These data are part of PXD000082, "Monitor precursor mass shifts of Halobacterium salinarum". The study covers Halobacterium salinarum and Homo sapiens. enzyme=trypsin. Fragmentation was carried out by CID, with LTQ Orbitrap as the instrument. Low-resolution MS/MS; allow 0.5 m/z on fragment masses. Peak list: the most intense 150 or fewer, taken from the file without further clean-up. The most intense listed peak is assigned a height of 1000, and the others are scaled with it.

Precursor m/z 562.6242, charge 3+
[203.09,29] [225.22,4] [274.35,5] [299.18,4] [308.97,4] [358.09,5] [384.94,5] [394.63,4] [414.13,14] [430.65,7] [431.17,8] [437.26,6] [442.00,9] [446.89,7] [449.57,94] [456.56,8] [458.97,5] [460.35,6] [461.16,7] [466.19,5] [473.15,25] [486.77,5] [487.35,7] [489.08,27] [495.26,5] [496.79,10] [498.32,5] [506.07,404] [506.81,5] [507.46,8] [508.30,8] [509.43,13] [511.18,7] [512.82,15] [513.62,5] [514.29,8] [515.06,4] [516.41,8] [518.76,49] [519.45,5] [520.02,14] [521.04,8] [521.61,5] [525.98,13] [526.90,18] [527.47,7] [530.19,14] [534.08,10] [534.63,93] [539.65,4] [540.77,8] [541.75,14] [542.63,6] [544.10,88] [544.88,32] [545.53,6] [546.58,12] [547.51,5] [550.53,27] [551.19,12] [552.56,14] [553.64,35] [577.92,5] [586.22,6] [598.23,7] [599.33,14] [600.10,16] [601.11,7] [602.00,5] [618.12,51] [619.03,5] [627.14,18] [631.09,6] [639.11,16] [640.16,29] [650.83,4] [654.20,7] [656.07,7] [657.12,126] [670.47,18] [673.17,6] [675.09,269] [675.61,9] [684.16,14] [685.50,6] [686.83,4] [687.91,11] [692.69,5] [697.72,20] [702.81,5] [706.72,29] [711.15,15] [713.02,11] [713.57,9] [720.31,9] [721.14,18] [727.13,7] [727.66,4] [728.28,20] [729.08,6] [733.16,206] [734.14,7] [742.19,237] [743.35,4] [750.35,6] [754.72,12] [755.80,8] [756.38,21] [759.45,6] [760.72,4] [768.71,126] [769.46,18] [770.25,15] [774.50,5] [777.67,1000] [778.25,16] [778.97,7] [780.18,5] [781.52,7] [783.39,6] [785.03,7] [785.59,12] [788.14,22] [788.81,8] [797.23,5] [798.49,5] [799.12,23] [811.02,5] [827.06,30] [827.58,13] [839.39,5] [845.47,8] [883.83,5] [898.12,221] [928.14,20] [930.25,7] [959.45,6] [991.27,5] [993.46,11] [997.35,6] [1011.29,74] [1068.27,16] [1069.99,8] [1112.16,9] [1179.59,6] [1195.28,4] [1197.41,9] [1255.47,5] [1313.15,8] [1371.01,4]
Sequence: VDLDALEAALGENTAAL, 99%
PTMs: none; Molecular formula: C72H120N18O28; Theoretical neutral mass: 1684.8519 Da; Error: -0.7 ppm; Source protein: Probable glycine dehydrogenase (decarboxylating) subunit 2 (gcvPB, Q9HPK0); Organism: Halobacterium salinarum; Peptide ends: one end was not made by the enzyme; Stretches of unproven order: V1-A8, N13-T14
Ion assignments:
203.09,y2+
449.57,b9++
489.08,y5+
506.07,b10++
534.63,b11++
618.12,y6+
619.03,y6+ M+1
657.12,y7-H2O+
675.09,y7+
706.72,b14++
733.16,b15-H2O++
742.19,b15++
768.71,b16-H2O++
777.67,b16++
788.14,y8+
827.06,b8+
898.12,b9+
1011.29,b10+